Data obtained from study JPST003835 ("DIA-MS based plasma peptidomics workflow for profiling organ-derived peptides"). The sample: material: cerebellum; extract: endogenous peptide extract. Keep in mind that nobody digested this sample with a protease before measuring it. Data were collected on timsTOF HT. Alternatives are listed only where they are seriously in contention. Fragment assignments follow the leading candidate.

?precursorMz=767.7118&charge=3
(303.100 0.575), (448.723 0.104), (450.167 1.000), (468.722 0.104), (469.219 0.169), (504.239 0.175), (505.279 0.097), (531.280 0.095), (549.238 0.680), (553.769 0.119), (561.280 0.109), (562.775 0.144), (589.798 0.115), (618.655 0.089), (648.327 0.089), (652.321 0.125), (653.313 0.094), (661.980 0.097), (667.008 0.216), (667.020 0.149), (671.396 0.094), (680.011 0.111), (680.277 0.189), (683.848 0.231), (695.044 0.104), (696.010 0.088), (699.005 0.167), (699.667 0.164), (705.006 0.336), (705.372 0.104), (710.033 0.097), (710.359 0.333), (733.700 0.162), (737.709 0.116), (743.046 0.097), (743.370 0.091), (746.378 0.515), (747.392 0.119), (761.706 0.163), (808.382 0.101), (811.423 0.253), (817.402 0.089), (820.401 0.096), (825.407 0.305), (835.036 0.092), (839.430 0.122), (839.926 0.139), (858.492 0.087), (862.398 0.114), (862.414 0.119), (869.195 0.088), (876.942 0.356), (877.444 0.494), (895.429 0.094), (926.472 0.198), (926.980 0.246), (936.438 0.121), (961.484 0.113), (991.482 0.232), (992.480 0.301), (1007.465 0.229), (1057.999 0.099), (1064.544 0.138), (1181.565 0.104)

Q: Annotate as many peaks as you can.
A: 505.279: y5, 652.321: y6, 895.429: y8, 562.775: y11++, 1181.565: y12, 811.423: y16++, 876.942: y17++, 926.472: y18++, 667.008: y19+++, 1064.544: y20++, 303.100: b2, 450.167: b3, 549.238: b4, 680.277: b5, 808.382: b6, 936.438: b7, 468.722: b7++, 1007.465: b8, 504.239: b8++, 653.313: b12++, 825.407: b15++, 991.482: b18++, 877.444: y8-H2O, 553.769: y11-H2O++, 746.378: parent-CH4SO+++, 761.706: parent-H2O+++, 926.980: y18++ M+1

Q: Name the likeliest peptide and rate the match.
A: [Acetyl]-MEFVMKQALGGATKDM[Oxidation]GKMLG
ID confidence: 0.95
Next best: -